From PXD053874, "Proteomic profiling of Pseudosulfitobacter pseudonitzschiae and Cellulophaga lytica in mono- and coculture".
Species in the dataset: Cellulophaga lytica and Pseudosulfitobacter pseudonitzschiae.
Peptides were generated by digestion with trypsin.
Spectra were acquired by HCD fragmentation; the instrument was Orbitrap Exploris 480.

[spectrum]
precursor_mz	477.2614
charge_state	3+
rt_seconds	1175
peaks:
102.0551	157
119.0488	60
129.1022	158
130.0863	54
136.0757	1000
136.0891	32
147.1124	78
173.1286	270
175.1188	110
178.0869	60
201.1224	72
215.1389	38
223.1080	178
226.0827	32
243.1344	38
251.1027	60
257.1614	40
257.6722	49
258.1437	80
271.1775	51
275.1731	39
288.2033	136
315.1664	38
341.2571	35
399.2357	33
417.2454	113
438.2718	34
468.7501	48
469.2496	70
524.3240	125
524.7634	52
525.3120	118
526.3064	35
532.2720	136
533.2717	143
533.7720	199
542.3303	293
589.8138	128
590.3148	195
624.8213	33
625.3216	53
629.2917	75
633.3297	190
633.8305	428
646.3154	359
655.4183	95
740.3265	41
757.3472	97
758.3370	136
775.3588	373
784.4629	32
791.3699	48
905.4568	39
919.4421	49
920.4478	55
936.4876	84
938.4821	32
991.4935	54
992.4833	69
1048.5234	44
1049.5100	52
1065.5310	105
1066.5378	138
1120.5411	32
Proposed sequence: KVLNSLENDEIR
Posterior probability: 99%
Alternative assignments: none
Mods: none | Chemical formula: C60H104N18O22 | Intensity explained: 33% | Protein match: Threonine--tRNA ligase (thrS, F0RHF8) | Organism: Cellulophaga lytica | Measured neutral mass: 1428.762 Da
Assignments: E immonium 102.0551 | y1 175.1188 | y2-NH3 271.1775 | y2 288.2033 | int. LNS 315.1664 | b3 341.2571 | y3-H2O 399.2357 | y3 417.2454 | b4-NH3 438.2718 | b5-H2O 524.3240 | y4 532.2720 | b5 542.3303 | y5-NH3 629.2917 | y5 646.3154 | b6 655.4183 | y6-H2O 757.3472 | y6-NH3 758.3370 | y6 775.3588 | b7 784.4629